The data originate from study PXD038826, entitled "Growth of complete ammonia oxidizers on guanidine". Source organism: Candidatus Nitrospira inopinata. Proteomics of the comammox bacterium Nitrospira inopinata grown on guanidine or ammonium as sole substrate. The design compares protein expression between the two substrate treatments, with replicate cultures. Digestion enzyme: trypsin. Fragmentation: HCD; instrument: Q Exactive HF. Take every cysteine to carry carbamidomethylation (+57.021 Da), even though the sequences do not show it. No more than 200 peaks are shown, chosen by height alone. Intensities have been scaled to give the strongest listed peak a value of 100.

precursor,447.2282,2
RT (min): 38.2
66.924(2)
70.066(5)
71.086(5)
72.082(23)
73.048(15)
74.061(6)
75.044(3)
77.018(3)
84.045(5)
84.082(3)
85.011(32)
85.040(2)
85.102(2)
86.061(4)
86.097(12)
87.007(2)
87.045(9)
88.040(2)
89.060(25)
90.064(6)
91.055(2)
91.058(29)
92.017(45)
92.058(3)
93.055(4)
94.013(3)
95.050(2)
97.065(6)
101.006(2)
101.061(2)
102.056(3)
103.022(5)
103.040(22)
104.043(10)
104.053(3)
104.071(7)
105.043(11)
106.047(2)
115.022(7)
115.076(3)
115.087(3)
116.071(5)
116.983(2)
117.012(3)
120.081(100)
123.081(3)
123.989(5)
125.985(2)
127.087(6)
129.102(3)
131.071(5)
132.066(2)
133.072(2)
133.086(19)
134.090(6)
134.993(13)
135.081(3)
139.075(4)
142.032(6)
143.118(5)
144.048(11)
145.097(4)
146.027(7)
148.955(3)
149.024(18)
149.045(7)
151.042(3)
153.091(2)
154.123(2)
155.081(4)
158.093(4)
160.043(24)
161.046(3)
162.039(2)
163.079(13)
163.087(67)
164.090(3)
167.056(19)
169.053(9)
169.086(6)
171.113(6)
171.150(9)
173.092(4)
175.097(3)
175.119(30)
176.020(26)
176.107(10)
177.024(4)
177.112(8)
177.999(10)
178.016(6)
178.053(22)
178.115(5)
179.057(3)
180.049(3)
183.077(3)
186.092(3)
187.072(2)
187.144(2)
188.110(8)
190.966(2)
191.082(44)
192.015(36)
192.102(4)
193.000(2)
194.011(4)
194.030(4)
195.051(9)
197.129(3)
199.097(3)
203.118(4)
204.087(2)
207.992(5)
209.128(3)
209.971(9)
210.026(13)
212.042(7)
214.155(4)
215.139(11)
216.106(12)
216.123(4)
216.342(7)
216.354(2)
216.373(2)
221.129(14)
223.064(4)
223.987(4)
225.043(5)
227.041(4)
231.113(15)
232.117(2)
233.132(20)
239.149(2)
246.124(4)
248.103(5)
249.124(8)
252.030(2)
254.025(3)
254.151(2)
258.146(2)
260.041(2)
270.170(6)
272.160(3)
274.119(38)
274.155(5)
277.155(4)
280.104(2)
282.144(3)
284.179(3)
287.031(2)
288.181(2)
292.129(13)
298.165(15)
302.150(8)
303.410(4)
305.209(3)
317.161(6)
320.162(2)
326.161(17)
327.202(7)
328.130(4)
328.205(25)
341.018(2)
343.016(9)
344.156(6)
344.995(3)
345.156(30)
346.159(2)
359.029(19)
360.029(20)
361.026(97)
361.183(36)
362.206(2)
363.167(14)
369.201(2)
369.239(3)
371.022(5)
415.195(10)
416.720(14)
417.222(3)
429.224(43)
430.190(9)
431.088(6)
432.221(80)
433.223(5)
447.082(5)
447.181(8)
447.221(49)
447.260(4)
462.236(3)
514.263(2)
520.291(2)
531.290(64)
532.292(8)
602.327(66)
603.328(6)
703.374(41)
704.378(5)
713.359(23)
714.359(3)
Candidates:
1. (carb)-FTAVAGER, probability 90%
Formula: C38H60N12O13
Calculated monoisotopic mass: 892.4403 Da
Error: +1.8 ppm
Share of listed intensity explained: 34%
Bond coverage: 6 of 7
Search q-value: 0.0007
Protein: Catalase (katA, A0A0S4KSX5)
Observed mass: 892.442 Da
Residues whose order the peaks leave open: G6-E7
Explained peaks: 175.12 y1, 361.18 y3, 432.22 y4, 531.29 y5, 602.33 y6, 703.37 y7, 191.08 b1, 292.13 b2, 363.17 b3, 462.24 b4, 158.09 y1-NH3, 344.16 y3-NH3, 415.20 y4-NH3, 514.26 y5-NH3, 274.12 b2-H2O, 345.16 b3-H2O, 163.09 a1, 254.15 internal-TAV-H2O, 272.16 internal-TAV, 72.08 imm V, 74.06 imm T, 84.05 imm E-H2O, 102.06 imm E, 120.08 imm F, 164.09 a1 isotope, 346.16 b3-H2O isotope, 433.22 y4 isotope, 532.29 y5 isotope, 603.33 y6 isotope, 704.38 y7 isotope